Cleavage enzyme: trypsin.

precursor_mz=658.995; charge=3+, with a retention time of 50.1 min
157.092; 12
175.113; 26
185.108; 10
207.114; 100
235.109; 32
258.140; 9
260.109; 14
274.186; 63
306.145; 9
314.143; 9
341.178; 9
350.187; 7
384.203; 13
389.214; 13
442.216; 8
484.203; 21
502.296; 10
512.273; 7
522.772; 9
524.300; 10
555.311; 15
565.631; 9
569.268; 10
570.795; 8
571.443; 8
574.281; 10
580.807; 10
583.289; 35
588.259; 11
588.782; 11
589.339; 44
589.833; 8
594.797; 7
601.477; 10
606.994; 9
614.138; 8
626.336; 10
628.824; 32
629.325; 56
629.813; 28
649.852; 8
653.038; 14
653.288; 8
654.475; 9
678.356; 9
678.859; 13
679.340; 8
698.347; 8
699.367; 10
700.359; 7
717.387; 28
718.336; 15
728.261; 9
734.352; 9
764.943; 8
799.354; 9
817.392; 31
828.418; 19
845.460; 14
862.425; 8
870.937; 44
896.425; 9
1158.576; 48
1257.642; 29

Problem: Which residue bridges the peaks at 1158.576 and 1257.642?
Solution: A gap of 99.066 fits valine (V), residue mass 99.068.

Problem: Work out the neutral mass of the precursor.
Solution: M = (m/z − 1.00728) × 3 = 1973.963 Da.

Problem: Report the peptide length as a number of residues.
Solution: 17 residues long.

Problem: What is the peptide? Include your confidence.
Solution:
- SFAQFHVPTDQQSIDVR (high, 99%)

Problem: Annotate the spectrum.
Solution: 207.114 a2 | 235.109 b2 | 274.186 y2 | 306.145 b3 | 350.187 y6-H2O^2 | 384.203 int(FHV) | 389.214 y3 | 502.296 y4 | 570.795 y10-H2O^2 | 589.339 y5 | 629.325 y11^2 | 699.367 y6-H2O | 700.359 y6-NH3 | 717.387 y6 | 718.336 b6 | 817.392 b7 | 828.418 y7-NH3 | 845.460 y7 | 862.425 y15-NH3^2 | 870.937 y15^2 | 896.425 b8-H2O | 1158.576 y10 | 1257.642 y11

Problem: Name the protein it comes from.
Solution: WD domain, G-beta repeat-containing protein (TGME49_288600, S8GHD4), residues 554 to 570.

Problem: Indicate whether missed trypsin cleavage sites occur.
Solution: None were missed.

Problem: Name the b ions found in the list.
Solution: b2, b3, b6 and b7.